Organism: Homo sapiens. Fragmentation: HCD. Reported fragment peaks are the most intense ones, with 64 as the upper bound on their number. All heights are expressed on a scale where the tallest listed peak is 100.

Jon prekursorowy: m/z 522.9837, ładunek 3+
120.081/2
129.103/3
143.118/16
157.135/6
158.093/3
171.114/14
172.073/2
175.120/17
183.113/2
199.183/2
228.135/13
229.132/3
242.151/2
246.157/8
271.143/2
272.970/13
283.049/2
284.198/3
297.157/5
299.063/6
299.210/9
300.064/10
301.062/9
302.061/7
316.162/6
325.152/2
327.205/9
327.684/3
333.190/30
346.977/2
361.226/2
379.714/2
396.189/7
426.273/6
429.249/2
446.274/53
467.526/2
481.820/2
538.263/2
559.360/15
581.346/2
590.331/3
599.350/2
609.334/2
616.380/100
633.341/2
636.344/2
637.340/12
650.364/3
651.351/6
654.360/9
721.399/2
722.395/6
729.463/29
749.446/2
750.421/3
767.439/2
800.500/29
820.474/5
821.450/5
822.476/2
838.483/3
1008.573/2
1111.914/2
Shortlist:
1) VAGVVGNGLALGILSAR (very strong)
Elemental formula: C69H123N21O20 | Calculated mass: 1565.9253 Da | Taxon: Homo sapiens | Observed mass: 1565.929 Da
Assigned peaks: 616.380 is y6 | 446.274 is y4 | 333.190 is y3 | 729.463 is y7 | 800.500 is y8 | 175.120 is y1 | 143.118 is a2 | 559.360 is y5 | 171.114 is b2 | 228.135 is b3 | 654.360 is b8 | 299.210 is a4 | 327.205 is b4 | 246.157 is y2 | 426.273 is b5 | 316.162 is y3-NH3 | 821.450 is b10-NH3 | 820.474 is b10-H2O | 750.421 is b9-NH3 | 229.132 is y2-NH3 | 284.198 is int LGI | 838.483 is b10 | 158.093 is y1-NH3 | 636.344 is b8-H2O | 767.439 is b9 | 429.249 is y4-NH3 | 172.073 is int GN | 599.350 is y6-NH3 | 242.151 is int GLA | 271.143 is int VGN